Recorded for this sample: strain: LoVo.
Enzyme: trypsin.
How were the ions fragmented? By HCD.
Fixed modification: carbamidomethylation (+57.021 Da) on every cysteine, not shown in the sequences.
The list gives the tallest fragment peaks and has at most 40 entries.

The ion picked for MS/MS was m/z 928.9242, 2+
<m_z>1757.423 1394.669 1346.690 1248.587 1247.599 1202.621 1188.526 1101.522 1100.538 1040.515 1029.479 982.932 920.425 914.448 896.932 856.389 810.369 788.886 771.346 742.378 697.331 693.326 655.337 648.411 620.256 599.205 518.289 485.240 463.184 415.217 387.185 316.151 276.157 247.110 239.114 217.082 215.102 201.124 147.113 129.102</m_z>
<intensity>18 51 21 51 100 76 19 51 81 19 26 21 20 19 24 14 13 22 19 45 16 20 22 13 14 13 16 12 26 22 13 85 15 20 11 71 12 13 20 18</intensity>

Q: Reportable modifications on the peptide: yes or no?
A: Yes, it carries oxidation on M4.

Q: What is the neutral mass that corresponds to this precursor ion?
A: From (m/z − 1.00728) × 2 we get 1855.834 Da.

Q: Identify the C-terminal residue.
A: K = lysine.

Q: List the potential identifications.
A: {"SEVM[Oxidation]FFADATSHLEEK": "secure"}

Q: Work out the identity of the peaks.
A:
y1-H2O 129.102
y1 147.113
b2 217.082
int(VM[Oxidation]) 247.110
y2 276.157
b3 316.151
y3-H2O 387.185
b4 463.184
y4 518.289
y5 655.337
b6-CH4SO 693.326
y6 742.378
y13++ 771.346
y8 914.448
precursor-NH3++ 920.425
y9 1029.479
y10 1100.538
y11 1247.599
y12 1394.669

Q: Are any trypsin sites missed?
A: No missed sites.

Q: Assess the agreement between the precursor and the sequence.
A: +2.2 ppm, based on a calculated m/z of 928.9222.

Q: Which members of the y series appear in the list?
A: y1, y2, y4, y5, y6, y8, y9, y10, y11, y12 and y13.